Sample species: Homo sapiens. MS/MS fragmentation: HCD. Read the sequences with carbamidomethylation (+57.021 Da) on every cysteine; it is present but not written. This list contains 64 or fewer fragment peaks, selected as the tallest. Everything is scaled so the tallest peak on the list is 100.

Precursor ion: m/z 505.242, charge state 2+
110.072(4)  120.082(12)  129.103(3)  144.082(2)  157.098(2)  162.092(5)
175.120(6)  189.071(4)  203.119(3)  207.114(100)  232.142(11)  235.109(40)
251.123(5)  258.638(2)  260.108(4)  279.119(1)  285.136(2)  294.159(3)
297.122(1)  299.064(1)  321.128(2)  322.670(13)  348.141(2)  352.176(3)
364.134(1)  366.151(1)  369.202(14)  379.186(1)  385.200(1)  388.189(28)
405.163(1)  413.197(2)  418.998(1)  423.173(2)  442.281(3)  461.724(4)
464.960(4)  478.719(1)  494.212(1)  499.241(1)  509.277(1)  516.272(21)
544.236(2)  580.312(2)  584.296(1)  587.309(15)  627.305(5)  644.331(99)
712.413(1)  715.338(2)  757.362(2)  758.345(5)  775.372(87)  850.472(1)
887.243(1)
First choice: SFMGAFHGR
Match probability: 0.99
Mods: none | Formula: C45H64N14O11S | Monoisotopic mass: 1008.4600 Da | Bonds covered: 8 of 8 | Protein match: 4-aminobutyrate aminotransferase, mitochondrial (ABAT, P80404) | Precursor neutral mass: 1008.469 Da | Stretches of unproven order: none
Interpreted peaks: 110.072 H immonium; 120.082 F immonium; 175.120 y(1); 189.071 MG internal; 207.114 a(2); 232.142 y(2); 235.109 b(2); 251.123 FM-CO internal; 258.638 y(4)++; 260.108 MGA internal; 279.119 FM internal; 285.136 FH internal; 294.159 y(5)++; 322.670 y(6)++; 348.141 b(3)-H2O; 352.176 y(3)-NH3; 366.151 b(3); 369.202 y(3); 388.189 y(7)++; 405.163 b(4)-H2O; 413.197 GAFH internal; 423.173 b(4); 461.724 y(8)++; 494.212 b(5); 499.241 y(4)-NH3; 516.272 y(4); 587.309 y(5); 627.305 y(6)-NH3; 644.331 y(6); 758.345 y(7)-NH3; 775.372 y(7)